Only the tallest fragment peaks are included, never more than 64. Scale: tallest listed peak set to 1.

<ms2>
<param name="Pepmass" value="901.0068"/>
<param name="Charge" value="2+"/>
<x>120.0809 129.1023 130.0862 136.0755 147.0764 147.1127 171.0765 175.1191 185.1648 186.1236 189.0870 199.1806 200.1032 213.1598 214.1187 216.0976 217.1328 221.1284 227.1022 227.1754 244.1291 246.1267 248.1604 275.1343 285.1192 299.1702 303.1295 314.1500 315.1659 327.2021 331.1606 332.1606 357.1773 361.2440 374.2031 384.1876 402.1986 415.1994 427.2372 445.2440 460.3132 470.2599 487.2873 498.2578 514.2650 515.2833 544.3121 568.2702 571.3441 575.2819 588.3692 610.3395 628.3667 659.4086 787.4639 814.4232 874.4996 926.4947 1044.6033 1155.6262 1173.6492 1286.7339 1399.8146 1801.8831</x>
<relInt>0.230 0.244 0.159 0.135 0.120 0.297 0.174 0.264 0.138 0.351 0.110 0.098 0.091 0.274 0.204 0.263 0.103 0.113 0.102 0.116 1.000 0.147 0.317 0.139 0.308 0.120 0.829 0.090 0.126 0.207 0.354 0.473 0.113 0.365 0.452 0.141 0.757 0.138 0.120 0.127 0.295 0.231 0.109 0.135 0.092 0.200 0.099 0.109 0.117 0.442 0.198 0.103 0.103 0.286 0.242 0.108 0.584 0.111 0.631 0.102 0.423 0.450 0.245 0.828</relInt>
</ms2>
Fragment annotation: 147.1127 y1 +K | 248.1604 y2 +T | 361.2440 y3 +L | 460.3132 y4 +V | 588.3692 y5 +Q | 659.4086 y6 +A | 787.4639 y7 +Q | 874.4996 y8 +S | 1044.6033 y10 +GI | 1173.6492 y11 +E | 1286.7339 y12 +L | 1399.8146 y13 +L | 189.0870 b2 +ST | 303.1295 b3 +N | 402.1986 b4 +V | 515.2833 b5 +L | 628.3667 b6 +L | 814.4232 b8 +EG | 129.1023 y1-H2O | 130.0862 y1-NH3 | 571.3441 y5-NH3 | 1155.6262 y11-H2O | 171.0765 b2-H2O | 285.1192 b3-H2O | 384.1876 b4-H2O | 498.2578 b5-NH3 | 275.1343 a3 | 374.2031 a4 | 487.2873 a5 | 185.1648 VL-CO internal | 186.1236 NV-CO internal | 199.1806 LL-CO internal | 200.1032 QA internal | 213.1598 VL internal | 214.1187 NV internal | 216.0976 TN internal | 227.1754 LL internal | 299.1702 AQV internal | 315.1659 TNV internal | 327.2021 NVL internal
Sequence: STNVLLEGISQAQVLTK (almost certain, 99%)
Mods: none | Calculated monoisotopic mass: 1799.9993 Da | Cleavages seen: 15 of 16 | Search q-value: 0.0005 | Neutral mass: 1799.999 Da | Order not fixed by the main ion series: S1-T2

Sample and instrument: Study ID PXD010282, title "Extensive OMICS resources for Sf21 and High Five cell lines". The study covers Spodoptera frugiperda and Trichoplusia ni. Sample details: strain: Sf21; material: cells; extract: tryptic peptides, high pH reversed-phase prefractionated; method: MaxQuant Andromeda peak list, HCD FTMS. Protease: trypsin. Peaks come from MaxQuant's processed lists, in which most multiply charged fragments are given as 1+.